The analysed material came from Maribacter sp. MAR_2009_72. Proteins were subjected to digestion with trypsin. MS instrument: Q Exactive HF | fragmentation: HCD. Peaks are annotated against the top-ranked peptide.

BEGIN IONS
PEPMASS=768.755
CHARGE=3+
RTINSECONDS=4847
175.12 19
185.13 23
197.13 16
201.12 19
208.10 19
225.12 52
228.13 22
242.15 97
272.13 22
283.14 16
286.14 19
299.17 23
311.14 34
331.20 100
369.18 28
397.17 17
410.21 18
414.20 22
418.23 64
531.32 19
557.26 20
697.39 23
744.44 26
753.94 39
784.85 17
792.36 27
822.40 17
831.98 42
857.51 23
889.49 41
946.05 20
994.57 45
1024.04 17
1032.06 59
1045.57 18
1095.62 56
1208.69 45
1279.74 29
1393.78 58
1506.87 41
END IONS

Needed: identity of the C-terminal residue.
The residue is lysine (K).

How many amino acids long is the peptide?
Peptide length = 22 residues.

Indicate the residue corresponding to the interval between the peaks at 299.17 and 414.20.
The spacing comes out at 115.03. That corresponds to aspartate (D), residue mass 115.03.

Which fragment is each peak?
331.20 (y3 +PSK), 418.23 (y4 +S), 531.32 (y5 +L), 857.51 (y8 +LNV), 994.57 (y9 +H), 1095.62 (y10 +T), 1279.74 (y12 +AL), 1393.78 (y13 +N), 697.39 (y13(2+)), 1506.87 (y14 +I), 753.94 (y14(2+)), 831.98 (y16(2+) +GV), 889.49 (y17(2+) +D), 946.05 (y18(2+) +I), 1032.06 (y20(2+) +GD), 242.15 (b2 +LQ), 299.17 (b3 +G), 414.20 (b4 +D), 225.12 (b2-NH3), 397.17 (b4-NH3), 185.13 (internal AL), 201.12 (internal LS), 228.13 (internal IN), 272.13 (internal DGV), 286.14 (internal GDI)

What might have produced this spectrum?
* LQGDIDGVINALTHLNVLSPSK - 99%

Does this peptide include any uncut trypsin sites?
It has none.